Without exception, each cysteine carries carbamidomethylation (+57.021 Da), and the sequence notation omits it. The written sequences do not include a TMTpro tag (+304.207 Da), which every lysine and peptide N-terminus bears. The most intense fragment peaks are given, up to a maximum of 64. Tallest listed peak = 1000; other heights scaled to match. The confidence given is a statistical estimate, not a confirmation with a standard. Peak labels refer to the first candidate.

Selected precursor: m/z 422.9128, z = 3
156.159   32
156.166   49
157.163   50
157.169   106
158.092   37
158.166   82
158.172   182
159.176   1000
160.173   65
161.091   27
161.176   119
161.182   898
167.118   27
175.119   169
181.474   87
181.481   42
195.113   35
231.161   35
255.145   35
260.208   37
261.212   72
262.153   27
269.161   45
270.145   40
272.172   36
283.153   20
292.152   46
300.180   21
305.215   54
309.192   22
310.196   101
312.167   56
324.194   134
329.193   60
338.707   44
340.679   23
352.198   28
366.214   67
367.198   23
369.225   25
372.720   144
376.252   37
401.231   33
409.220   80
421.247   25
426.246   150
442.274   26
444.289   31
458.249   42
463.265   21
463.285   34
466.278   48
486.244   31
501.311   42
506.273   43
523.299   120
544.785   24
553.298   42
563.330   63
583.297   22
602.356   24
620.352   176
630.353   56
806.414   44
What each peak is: 175.119 [y1 +R], 329.193 [y3 +PG], 426.246 [y4 +P], 523.299 [y5 +P], 262.153 [y5^2+], 620.352 [y6 +P], 806.414 [y8 +GE], 231.161 [b1^2+ +R], 324.194 [b3^2+ +GE], 372.720 [b4^2+ +P], 421.247 [b5^2+ +P], 158.092 [y1-17], 312.167 [y3-17], 409.220 [y4-17], 506.273 [y5-17], 501.311 [b2-17], 630.353 [b3-17], 305.215 [cleaved tag]
Candidates, best first:
* RGEPPPPGR, very strong, 98%
Mass error: +0.0 ppm
Intensity explained: 27%
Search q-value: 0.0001
Protein: SLIT-ROBO Rho GTPase-activating protein 1 (Srgap1, Q91Z69)
Location: 828-836
Precursor neutral mass: 1265.717 Da

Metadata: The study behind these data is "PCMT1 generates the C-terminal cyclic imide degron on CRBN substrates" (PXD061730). The study's record names Homo sapiens and Mus musculus. Proteins were cut into peptides with trypsin. MS instrument: Orbitrap Eclipse | fragmentation: HCD.